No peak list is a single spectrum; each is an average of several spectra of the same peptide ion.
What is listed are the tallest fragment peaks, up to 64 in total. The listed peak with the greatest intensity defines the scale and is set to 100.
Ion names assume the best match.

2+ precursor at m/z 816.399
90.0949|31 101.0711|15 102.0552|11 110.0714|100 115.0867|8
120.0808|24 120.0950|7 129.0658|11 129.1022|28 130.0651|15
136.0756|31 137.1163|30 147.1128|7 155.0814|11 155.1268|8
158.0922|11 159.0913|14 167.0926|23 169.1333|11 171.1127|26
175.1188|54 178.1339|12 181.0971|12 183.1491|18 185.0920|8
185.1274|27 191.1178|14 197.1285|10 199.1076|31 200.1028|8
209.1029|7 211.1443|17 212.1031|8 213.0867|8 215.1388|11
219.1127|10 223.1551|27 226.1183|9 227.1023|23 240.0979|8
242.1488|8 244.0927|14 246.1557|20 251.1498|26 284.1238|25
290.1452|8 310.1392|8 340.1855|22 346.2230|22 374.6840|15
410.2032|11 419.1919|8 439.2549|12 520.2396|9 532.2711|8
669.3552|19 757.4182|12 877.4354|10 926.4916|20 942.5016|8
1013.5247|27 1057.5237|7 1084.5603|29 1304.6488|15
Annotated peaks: [(102.0552, "imm. E"), (136.0756, "imm. Y"), (171.1127, "a2"), (181.0971, "b2-H2O"), (185.1274, "y1"), (199.1076, "b2"), (242.1488, "y2"), (284.1238, "internal PEG"), (310.1392, "b3-H2O"), (669.3552, "y7"), (926.4916, "y10"), (1013.5247, "y11"), (1084.5603, "y12"), (1304.6488, "y14")]
Call: TPEGYASGSLGPTTAGR(+10.01) - 99%
Formula: C62[13C]6H108N16[15N]4O26
Calculated monoisotopic mass: 1630.7826 Da
Matched intensity: 26%
Bond coverage: 8 of 16
Protein's organism: Escherichia coli

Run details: In terms of species, the sample is from Escherichia coli. Fragmentation = HCD.